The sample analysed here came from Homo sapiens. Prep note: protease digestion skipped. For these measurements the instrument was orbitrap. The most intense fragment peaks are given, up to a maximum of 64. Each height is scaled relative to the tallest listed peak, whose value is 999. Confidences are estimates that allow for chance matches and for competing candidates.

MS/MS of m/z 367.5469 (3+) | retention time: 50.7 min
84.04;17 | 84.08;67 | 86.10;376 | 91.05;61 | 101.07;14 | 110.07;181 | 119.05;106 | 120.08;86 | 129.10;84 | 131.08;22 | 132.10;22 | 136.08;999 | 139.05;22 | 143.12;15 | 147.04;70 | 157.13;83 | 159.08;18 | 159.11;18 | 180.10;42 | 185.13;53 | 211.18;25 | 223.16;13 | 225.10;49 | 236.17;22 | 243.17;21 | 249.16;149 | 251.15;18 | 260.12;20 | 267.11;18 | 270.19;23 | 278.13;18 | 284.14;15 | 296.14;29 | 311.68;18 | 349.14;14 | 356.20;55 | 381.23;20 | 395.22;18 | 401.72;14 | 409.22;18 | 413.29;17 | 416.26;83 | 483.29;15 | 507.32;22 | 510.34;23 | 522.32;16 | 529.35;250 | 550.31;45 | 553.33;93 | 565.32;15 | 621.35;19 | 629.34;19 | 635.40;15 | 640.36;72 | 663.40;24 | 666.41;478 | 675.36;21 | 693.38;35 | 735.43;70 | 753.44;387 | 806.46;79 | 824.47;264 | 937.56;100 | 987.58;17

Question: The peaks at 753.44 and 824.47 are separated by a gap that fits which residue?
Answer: The residue matching the gap of 71.03 is alanine (A), residue mass 71.04.

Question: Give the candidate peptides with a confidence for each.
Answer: YLASHLRQL
Confidence in the match: 99%

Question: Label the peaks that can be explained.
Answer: 132.10 [y1]; 416.26 [y3]; 529.35 [y4]; 666.41 [y5]; 753.44 [y6]; 824.47 [y7]; 937.56 [y8]; 735.43 [y6-H2O]; 806.46 [y7-H2O]; 249.16 [a2]; 131.08 [int AS-CO]; 157.13 [int LA-CO]; 159.08 [int AS]; 185.13 [int LA]; 223.16 [int HL-CO]; 225.10 [int SH]; 251.15 [int HL]; 270.19 [int LR]; 278.13 [int ASH-H2O]; 296.14 [int ASH]; 409.22 [int LASH]; 84.04 [imm(Q-NH3)]; 86.10 [imm(L/I)]; 101.07 [imm(Q)]; 110.07 [imm(H)]; 136.08 [imm(Y)]